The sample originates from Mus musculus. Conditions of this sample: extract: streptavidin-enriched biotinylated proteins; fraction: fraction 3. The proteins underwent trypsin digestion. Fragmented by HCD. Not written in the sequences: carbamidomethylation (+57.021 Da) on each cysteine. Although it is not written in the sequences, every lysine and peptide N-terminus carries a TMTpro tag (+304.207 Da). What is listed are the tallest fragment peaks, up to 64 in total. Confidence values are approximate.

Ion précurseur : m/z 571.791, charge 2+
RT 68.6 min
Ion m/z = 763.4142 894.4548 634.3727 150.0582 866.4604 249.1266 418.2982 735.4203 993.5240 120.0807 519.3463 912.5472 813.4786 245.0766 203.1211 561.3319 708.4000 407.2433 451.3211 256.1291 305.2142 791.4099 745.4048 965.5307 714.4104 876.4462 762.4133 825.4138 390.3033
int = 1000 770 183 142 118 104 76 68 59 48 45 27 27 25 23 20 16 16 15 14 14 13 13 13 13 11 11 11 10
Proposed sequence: LTDEMVM - 0.99
Mods: only the fixed ones | Formula: C42[13C]7H84N8[15N]2O16S2 | Calculated mass: 1141.5684 Da | Share of listed intensity explained: 91% | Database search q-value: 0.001 | Protein: Phosphatidylinositol 4-kinase alpha (Pi4ka, E9Q3L2) | Specificity: one end was not made by the enzyme | Residues whose order the peaks leave open: none
Fragment matches:
150.0582	y1
245.0766	int DE
249.1266	y2
305.2142	tag ion
390.3033	a1
418.2982	b1
519.3463	b2
634.3727	b3
735.4203	a4
745.4048	b4-H2O
763.4142	b4
866.4604	a5
876.4462	b5-H2O
894.4548	b5
965.5307	a6
993.5240	b6